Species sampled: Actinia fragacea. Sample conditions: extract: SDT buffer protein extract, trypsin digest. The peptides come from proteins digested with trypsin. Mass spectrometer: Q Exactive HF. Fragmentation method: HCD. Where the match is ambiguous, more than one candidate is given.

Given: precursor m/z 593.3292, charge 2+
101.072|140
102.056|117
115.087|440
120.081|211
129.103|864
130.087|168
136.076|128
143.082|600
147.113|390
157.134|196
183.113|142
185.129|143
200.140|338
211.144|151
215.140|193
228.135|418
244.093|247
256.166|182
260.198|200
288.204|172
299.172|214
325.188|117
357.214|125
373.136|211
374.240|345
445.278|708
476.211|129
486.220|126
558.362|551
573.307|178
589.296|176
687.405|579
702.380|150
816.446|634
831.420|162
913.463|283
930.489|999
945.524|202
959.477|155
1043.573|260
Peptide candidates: {"AALGE[Carbamidomethyl]EIANLK": 0.55}
Observed mass: 1184.644 Da
Assigned peaks:
| m/z | ion |
|---|---|
| 147.113 | y1 +K |
| 260.198 | y2 +L |
| 374.240 | y3 +N |
| 445.278 | y4 +A |
| 558.362 | y5 +I |
| 687.405 | y6 +E |
| 930.489 | y8 +GE[Carbamidomethyl] |
| 1043.573 | y9 +L |
| 143.082 | b2 +AA |
| 256.166 | b3 +L |
| 129.103 | y1-H2O |
| 130.087 | y1-NH3 |
| 357.214 | y3-NH3 |
| 913.463 | y8-NH3 |
| 115.087 | a2 |
| 157.134 | int. AL-CO |
| 185.129 | int. AL |
| 200.140 | int. NL-CO |
| 228.135 | int. NL |
| 244.093 | int. GE[Carbamidomethyl] |
| 299.172 | int. IAN |
| 373.136 | int. GE[Carbamidomethyl]E |
| 486.220 | int. LGE[Carbamidomethyl]E |
| 102.056 | Imm-E |